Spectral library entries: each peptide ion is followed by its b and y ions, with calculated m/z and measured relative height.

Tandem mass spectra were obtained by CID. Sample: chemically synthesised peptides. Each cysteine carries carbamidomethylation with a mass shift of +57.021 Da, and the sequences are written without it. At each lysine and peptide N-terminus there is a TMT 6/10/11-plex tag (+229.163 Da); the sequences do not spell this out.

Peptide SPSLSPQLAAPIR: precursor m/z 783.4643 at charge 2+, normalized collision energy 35
288.203	20	y2
317.202	350	b1
384.740	10	y7(2+)
385.256	80	y3
433.266	10	y8(2+)
456.293	70	y4
501.287	90	b3
527.330	60	y5
614.371	160	b4
625.367	30	y12(2+)
640.414	50	y6
701.403	310	b5
768.473	300	y7
865.525	440	y8
926.514	90	b7
952.557	280	y9
1039.599	80	b8
1065.641	90	y10
1110.636	150	b9
1152.674	70	y11
1181.673	230	b10
1249.726	999	y12
1391.810	60	b12

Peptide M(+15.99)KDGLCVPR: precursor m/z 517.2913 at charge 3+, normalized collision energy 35
175.119	26	y1
272.172	65	y2
367.735	39	b2(2+)
371.240	26	y3
377.206	52	b1
425.249	999	b3(2+)
453.760	26	b4(2+)
510.302	26	b5(2+)
531.271	52	y4
587.334	143	y8(2+)
590.317	143	b6(2+)
639.851	246	b7(2+)
644.355	13	y5
688.378	78	b8(2+)
701.376	960	y6
816.403	39	y7

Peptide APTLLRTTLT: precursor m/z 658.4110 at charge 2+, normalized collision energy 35
233.150	20	y2
301.207	390	b1
398.260	10	b2
441.292	140	b6(2+)
491.816	50	b7(2+)
499.308	30	b3
508.311	10	y9(2+)
542.340	180	b8(2+)
591.346	50	y5
598.882	549	b9(2+)
612.392	140	b4
704.430	30	y6
725.476	100	b5
817.514	30	y7
918.562	20	y8
1015.615	999	y9
1083.672	10	b8

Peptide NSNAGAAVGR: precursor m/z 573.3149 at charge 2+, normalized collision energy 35
175.119	170	y1
232.140	70	y2
237.145	10	y5(2+)
301.174	40	y7(2+)
331.209	100	y3
344.213	629	b1
358.196	20	y8(2+)
402.246	140	y4
431.245	200	b2
473.283	100	y5
530.305	380	y6
545.288	430	b3
601.342	250	y7
616.325	270	b4
673.347	370	b5
715.385	290	y8
744.384	539	b6
802.417	549	y9
815.421	999	b7
914.489	539	b8
971.511	609	b9